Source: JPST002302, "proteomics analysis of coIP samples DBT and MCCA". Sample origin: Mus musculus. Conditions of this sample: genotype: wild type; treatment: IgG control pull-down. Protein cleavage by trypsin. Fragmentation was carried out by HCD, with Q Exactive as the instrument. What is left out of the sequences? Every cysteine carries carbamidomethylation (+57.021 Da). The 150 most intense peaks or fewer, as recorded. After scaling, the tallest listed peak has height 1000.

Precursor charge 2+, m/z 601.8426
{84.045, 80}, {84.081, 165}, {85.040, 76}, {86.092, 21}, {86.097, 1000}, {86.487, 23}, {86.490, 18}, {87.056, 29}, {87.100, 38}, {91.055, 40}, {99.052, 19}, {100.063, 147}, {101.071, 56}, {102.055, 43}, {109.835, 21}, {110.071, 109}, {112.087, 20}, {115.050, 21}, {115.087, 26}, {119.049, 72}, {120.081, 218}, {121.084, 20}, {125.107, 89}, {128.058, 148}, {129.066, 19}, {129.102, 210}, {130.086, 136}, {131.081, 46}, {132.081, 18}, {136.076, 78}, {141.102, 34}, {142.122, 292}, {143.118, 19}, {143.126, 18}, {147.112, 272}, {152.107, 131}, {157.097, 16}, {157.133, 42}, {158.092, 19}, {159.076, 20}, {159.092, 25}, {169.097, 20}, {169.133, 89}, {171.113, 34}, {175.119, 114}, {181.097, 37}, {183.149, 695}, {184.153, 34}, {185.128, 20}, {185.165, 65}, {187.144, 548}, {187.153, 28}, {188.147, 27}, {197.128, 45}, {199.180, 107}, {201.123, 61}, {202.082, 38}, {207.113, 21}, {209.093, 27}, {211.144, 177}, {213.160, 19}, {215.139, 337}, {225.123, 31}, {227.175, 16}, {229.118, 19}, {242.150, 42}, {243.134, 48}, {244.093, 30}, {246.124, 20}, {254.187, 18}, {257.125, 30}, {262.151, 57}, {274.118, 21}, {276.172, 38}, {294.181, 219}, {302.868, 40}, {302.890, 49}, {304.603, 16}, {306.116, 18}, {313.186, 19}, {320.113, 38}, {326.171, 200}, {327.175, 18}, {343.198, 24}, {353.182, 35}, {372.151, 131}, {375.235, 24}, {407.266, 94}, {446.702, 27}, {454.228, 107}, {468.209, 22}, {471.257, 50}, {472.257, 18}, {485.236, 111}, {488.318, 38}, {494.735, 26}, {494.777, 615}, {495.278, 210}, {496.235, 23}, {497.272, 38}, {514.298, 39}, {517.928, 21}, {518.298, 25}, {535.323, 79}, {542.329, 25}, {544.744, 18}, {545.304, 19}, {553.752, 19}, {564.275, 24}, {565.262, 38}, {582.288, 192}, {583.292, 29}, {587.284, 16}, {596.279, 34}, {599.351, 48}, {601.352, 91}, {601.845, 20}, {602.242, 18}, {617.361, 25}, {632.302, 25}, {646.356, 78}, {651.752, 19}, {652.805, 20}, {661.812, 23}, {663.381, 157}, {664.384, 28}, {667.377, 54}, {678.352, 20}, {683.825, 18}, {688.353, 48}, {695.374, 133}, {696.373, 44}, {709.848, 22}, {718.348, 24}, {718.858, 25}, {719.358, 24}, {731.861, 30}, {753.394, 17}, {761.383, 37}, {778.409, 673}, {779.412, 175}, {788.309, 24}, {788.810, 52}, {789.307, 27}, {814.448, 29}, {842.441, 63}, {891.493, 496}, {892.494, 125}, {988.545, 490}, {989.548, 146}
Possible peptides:
1) LTPLDQQLFK (near certain)
Elemental formula: C56H91N13O16
Monoisotopic mass: 1201.6707 Da
Precursor mass error: -0.0 ppm
Cleavages seen: 9 of 9
Order taken from the database: none
Labelled peaks: 86.097 is imm(L/I); 183.149 is internal PL-CO; 778.409 is y6; 494.777 is y8(2+); 187.144 is a2; 891.493 is y7; 988.545 is y8; 215.139 is b2; 147.112 is y1; 294.181 is y2; 120.081 is imm(F); 495.278 is y8(2+) isotope; 129.102 is y1-H2O; 326.171 is internal PLD; 582.288 is internal PLDQQ; 211.144 is internal PL; 779.412 is y6 isotope; 84.081 is imm(K-NH3); 663.381 is y5; 989.548 is y8 isotope; 130.086 is y1-NH3; 695.374 is internal PLDQQL; 372.151 is internal DQQ; 892.494 is y7 isotope; 485.236 is internal LDQQ; 454.228 is internal PLDQ; 407.266 is y3; 84.045 is imm(Q-NH3); 535.323 is y4; 646.356 is y5-NH3; 201.123 is internal LD-CO; 101.071 is imm(Q); 197.128 is b2-H2O; 696.373 is internal PLDQQL isotope; 242.150 is internal QL; 276.172 is y2-H2O; 761.383 is y6-NH3; 184.153 is internal PL-CO isotope; 244.093 is internal DQ; 257.125 is internal QQ; 583.292 is internal PLDQQ isotope; 664.384 is y5 isotope; 188.147 is a2 isotope; 518.298 is y4-NH3; 121.084 is imm(F) isotope; 601.845 is precursor(2+); 545.304 is y9(2+); 229.118 is internal LD; 327.175 is internal PLD isotope